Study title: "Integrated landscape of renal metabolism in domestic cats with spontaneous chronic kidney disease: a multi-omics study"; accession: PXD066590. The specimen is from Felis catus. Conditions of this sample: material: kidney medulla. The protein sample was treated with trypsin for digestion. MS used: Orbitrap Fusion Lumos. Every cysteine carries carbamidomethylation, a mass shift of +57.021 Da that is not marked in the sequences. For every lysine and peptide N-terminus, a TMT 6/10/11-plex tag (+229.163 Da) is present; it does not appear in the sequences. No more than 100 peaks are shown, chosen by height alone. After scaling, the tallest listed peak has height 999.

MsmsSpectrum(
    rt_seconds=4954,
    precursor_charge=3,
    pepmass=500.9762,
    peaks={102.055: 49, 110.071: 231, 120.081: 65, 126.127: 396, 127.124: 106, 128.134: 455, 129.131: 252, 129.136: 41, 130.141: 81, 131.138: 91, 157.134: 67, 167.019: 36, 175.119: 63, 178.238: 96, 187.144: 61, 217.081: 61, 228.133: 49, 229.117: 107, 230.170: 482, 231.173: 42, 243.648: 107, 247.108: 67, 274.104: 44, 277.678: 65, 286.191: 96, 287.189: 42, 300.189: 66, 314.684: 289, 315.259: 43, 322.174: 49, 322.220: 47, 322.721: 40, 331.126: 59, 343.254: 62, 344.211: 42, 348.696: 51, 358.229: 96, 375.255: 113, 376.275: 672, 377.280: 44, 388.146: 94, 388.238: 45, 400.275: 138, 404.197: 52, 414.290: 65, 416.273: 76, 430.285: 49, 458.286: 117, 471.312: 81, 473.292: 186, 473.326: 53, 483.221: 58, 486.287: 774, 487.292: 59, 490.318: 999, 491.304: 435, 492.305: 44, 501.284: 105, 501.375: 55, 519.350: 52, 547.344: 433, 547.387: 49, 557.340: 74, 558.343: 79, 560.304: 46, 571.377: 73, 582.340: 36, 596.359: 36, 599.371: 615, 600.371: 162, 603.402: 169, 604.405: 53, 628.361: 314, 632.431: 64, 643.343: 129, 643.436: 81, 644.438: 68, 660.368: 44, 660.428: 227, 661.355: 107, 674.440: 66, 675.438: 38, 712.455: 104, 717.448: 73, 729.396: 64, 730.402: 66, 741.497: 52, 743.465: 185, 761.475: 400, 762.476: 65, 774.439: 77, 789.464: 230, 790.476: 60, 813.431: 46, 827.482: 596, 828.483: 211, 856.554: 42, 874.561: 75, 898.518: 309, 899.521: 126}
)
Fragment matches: 376.275 -> y1 +K | 490.318 -> y2 +N | 603.402 -> y3 +I | 674.440 -> y4 +A | 789.464 -> y5 +D | 358.229 -> b1 +Q | 486.287 -> b2 +Q | 599.371 -> b3 +I | 712.455 -> b4 +I | 827.482 -> b5 +D | 898.518 -> b6 +A | 473.292 -> y2-17 | 582.340 -> b3-17 | 571.377 -> a3 | 228.133 -> int. IN | 229.117 -> int. ID | 230.170 -> cleaved tag | 126.127 -> reporter ion | 127.124 -> reporter ion | 128.134 -> reporter ion | 129.131 -> reporter ion | 129.136 -> reporter ion | 130.141 -> reporter ion | 131.138 -> reporter ion | 231.173 -> cleaved tag 13C | 377.280 -> y1 13C | 487.292 -> b2 13C | 600.371 -> b3 13C | 604.405 -> y3 13C | 675.438 -> y4 13C | 828.483 -> b5 13C | 899.521 -> b6 13C
Possible identities:
  QQIIDAINK (prob. 99%)
Modifications: only the fixed ones | Calculated mass: 1499.9077 Da | Precursor mass error: -0.6 ppm | Matched intensity: 54% | Cleavages seen: 8 of 8 | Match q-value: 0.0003 | From protein: Collagen type VI alpha 3 chain (COL6A3, A0ABI7X184) | Protein positions: 1494-1502 | Organism: Felis catus | Measured neutral mass: 1499.907 Da